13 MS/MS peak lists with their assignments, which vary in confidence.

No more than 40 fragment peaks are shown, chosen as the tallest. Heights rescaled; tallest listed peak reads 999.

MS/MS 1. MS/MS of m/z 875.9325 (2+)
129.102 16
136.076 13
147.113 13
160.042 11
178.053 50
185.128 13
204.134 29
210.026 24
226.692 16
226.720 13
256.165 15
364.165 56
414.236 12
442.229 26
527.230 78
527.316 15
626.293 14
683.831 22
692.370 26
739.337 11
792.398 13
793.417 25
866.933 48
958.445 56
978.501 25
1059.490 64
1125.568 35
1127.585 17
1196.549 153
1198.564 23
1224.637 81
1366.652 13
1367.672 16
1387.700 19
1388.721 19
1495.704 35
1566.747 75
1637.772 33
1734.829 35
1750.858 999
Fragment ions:
1750.858 → precursor+
1196.549 → y9+
1566.747 → y13+
866.933 → precursor-H2O++
1495.704 → y12+
683.831 → y11++
256.165 → b3+
185.128 → b2+
136.076 → immonium Y
1366.652 → y11+
Candidate sequences:
#1 ALAELGYERTPSQC[Carbamidomethyl]R (confidence 0.90)
PTMs: carbamidomethylation on C14 | Formula: C73H119N23O25S | Intensity explained: 61% | Taxon: Homo sapiens

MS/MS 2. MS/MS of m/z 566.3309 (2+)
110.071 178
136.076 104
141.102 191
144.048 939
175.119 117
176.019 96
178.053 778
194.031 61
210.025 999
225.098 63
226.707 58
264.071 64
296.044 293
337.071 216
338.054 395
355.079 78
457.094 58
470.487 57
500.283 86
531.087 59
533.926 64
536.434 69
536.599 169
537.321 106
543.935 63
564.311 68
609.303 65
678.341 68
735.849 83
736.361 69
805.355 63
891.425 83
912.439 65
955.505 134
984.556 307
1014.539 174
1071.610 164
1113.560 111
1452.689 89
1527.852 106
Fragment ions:
175.119 → y1+
564.311 → y4+
Candidate sequences:
#1 GALNIVEFLR (confidence 0.60)

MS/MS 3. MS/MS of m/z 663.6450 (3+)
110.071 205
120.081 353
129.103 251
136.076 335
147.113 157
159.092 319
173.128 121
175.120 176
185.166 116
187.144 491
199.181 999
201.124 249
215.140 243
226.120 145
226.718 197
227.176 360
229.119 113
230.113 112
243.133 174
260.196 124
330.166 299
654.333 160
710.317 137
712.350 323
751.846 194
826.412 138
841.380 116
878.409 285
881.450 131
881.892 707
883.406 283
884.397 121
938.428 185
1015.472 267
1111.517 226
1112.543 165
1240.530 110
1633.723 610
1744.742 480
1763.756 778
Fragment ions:
199.181 → a2+
881.892 → y14++
1633.723 → y13+
1744.742 → y14-H2O+
227.176 → b2+
712.350 → b6-H2O+
878.409 → y7+
1015.472 → y8+
129.103 → y1-H2O+
215.140 → int. LE-CO
1111.517 → b9+
110.071 → immonium H
751.846 → y12++
938.428 → y15++
243.133 → int. LE
147.113 → y1+
826.412 → b7-NH3+
260.196 → y2+
Candidate sequences:
#1 LLEMENIMHSQNC[Carbamidomethyl]EIK (confidence 0.99)
PTMs: carbamidomethylation on C13 | Formula: C82H137N23O28S3 | Intensity explained: 54% | Taxon: Homo sapiens

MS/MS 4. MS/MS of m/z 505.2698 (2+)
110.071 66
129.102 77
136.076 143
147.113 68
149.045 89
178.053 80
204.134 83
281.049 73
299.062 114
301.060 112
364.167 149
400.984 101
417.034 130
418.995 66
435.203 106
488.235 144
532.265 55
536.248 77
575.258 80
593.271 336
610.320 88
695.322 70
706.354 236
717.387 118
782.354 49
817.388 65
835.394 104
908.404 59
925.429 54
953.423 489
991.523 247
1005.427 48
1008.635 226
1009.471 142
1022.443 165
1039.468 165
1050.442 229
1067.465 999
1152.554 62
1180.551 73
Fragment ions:
136.076 → immonium Y
610.320 → y5+
129.102 → y1-H2O+
147.113 → y1+
Candidate sequences:
#1 QATVNVSYK (confidence 0.90)
PTMs: none | Formula: C44H72N12O15 | Intensity explained: 6% | Taxon: Homo sapiens

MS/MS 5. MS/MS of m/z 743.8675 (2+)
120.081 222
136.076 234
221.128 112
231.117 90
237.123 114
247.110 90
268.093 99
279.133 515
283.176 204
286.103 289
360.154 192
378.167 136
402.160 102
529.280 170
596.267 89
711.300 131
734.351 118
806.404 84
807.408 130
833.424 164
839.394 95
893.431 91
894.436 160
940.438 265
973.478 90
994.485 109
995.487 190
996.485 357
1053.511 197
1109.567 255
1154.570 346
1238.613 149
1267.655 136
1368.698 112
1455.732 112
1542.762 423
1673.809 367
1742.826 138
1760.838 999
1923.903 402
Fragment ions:
996.485 → y8+
1109.567 → y9+
136.076 → immonium Y
120.081 → immonium F
360.154 → b3-H2O+
833.424 → y7+
1238.613 → y10+
378.167 → b3+
734.351 → y6+
221.128 → a2+
Candidate sequences:
#1 FTELYVEELESK (confidence 0.90)
PTMs: none | Formula: C68H103N13O24 | Intensity explained: 23% | Taxon: Homo sapiens

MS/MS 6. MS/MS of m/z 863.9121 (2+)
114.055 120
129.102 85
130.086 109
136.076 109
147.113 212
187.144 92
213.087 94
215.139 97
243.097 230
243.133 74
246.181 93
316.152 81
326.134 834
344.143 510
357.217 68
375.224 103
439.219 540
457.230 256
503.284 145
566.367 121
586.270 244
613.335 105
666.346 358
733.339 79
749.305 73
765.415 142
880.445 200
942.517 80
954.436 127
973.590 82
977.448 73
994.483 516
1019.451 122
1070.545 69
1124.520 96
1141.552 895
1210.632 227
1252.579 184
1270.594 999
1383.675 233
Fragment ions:
1270.594 → y10+
1141.552 → y9+
326.134 → b3-H2O+
439.219 → b4-H2O+
994.483 → y8+
344.143 → b3+
666.346 → y5+
457.230 → b4+
586.270 → b5+
1383.675 → y11+
243.097 → b2+
147.113 → y1+
880.445 → y7+
1252.579 → y10-H2O+
503.284 → y4+
765.415 → y6+
114.055 → b1+
136.076 → immonium Y
130.086 → y1-NH3+
375.224 → y3+
215.139 → int. TL
1124.520 → y9-NH3+
246.181 → y2+
187.144 → int. TL-CO
129.102 → y1-H2O+
316.152 → a3+
733.339 → b6+
243.133 → int. LE
977.448 → y8-NH3+
357.217 → y3-H2O+
Candidate sequences:
#1 [Acetyl]-AETLEFNDVYQEVK (confidence 0.99)
PTMs: acetylation on the N-terminus | Formula: C77H115N17O28 | Intensity explained: 88% | Taxon: Homo sapiens

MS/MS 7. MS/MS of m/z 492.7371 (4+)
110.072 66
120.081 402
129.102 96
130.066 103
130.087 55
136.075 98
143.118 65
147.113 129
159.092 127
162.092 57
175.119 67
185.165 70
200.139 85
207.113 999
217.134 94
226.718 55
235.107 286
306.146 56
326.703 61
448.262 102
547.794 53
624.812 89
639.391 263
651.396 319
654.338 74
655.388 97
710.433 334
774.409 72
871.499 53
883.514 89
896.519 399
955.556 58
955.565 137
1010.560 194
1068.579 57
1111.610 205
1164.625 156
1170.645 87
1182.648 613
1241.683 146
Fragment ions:
147.113 → y1+
159.092 → immonium W
129.102 → y1-H2O+
110.072 → immonium H
130.087 → y1-NH3+
Candidate sequences:
#1 GWSHIHNTWETEETLK (confidence 0.60)

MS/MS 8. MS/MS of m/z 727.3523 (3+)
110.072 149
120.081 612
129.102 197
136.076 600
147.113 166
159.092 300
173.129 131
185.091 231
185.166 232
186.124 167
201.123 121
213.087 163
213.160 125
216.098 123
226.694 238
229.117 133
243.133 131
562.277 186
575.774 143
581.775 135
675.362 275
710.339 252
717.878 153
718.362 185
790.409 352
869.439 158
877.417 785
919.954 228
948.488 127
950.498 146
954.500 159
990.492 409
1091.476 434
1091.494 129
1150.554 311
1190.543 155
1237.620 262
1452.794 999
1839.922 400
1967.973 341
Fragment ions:
877.417 → y7+
1091.476 → b11+
1967.973 → y18+
675.362 → y5+
185.091 → a2+
919.954 → y17++
562.277 → y4+
213.087 → b2+
1190.543 → b12+
110.072 → immonium H
Candidate sequences:
#1 DPEGAVAHAQDVISDLLC[Carbamidomethyl]NR (confidence 0.90)
PTMs: carbamidomethylation on C18 | Formula: C90H146N28O33S | Intensity explained: 28% | Taxon: Homo sapiens

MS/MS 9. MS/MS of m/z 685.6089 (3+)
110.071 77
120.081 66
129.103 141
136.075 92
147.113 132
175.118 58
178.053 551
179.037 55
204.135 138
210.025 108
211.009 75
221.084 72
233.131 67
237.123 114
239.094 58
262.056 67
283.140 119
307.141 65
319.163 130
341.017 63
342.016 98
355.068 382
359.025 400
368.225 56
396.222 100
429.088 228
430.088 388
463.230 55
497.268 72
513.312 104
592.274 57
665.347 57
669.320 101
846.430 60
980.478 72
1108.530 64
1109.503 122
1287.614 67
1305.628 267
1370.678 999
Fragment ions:
129.103 → y1-H2O+
147.113 → y1+
237.123 → a2+
136.075 → immonium Y
307.141 → y2+
592.274 → y5+
463.230 → y4+
Candidate sequences:
#1 TYADYESVNEC[Carbamidomethyl]MEGVC[Carbamidomethyl]K (confidence 0.90)
PTMs: carbamidomethylation on C11 and carbamidomethylation on C16 | Formula: C84H127N21O33S3 | Intensity explained: 11% | Taxon: Homo sapiens

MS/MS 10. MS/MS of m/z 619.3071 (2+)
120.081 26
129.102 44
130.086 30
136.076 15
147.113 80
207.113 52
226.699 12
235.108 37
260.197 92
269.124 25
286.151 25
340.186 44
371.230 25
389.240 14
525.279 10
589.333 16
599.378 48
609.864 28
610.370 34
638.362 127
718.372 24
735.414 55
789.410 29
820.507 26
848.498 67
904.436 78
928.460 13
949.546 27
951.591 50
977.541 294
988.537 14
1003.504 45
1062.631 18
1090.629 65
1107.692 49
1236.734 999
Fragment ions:
904.436 → y8+
207.113 → a2+
1003.504 → y9+
235.108 → b2+
789.410 → y7+
120.081 → immonium F
718.372 → y6+
589.333 → y5+
Candidate sequences:
#1 SFVDAEVDVTR (confidence 0.90)
PTMs: none | Formula: C53H84N14O20 | Intensity explained: 12% | Taxon: Homo sapiens

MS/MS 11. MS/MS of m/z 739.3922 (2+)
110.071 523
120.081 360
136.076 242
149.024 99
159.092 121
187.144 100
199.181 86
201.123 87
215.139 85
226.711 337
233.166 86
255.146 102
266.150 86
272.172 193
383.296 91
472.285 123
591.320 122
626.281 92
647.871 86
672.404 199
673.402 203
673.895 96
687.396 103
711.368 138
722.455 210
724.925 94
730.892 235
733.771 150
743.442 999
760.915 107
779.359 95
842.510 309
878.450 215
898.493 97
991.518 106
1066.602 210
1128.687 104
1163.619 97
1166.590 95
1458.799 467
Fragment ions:
110.071 → immonium H
730.892 → precursor-NH3++
878.450 → b8+
272.172 → y2+
472.285 → y4+
255.146 → y2-NH3+
1163.619 → y10+
Candidate sequences:
#1 QSVELHSPQSLPR (confidence 0.65)

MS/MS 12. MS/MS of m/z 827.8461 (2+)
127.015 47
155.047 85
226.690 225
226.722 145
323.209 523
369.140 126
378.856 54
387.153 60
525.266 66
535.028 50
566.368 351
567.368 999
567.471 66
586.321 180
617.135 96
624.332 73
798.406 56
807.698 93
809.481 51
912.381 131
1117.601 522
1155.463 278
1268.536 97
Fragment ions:
1155.463 → y9+
912.381 → y7+
369.140 → b3-H2O+
1268.536 → y10+
387.153 → b3+
Candidate sequences:
#1 EEQIDQEDNYESR (confidence 0.90)
PTMs: none | Formula: C66H99N19O31 | Intensity explained: 16% | Taxon: Homo sapiens

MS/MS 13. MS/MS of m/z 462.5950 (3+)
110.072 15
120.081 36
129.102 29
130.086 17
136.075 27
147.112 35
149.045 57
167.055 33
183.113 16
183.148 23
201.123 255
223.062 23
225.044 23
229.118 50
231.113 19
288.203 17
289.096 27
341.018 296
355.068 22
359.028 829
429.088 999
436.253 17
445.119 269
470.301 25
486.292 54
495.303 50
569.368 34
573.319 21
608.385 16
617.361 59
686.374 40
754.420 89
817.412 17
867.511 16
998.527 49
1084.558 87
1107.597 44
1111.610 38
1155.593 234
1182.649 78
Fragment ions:
754.420 → b7-NH3+
486.292 → y4+
998.527 → y9-NH3+
686.374 → y6+
147.112 → y1+
569.368 → b5+
129.102 → y1-H2O+
470.301 → b4+
817.412 → y7+
130.086 → y1-NH3+
Candidate sequences:
#1 KIEVVMAEPLEK (confidence 0.90)
PTMs: none | Formula: C62H108N14O19S | Intensity explained: 10% | Taxon: Homo sapiens

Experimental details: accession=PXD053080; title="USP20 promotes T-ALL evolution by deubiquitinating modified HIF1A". This sample is of Homo sapiens origin. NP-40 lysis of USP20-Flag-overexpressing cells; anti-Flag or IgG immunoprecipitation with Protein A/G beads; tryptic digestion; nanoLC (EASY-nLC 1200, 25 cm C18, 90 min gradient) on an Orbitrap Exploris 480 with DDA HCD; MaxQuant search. Protease for the digest: trypsin. Note that the instrument was Orbitrap Exploris 480. Multiply charged fragments may be listed at their singly charged m/z, since the data were charge-deconvoluted.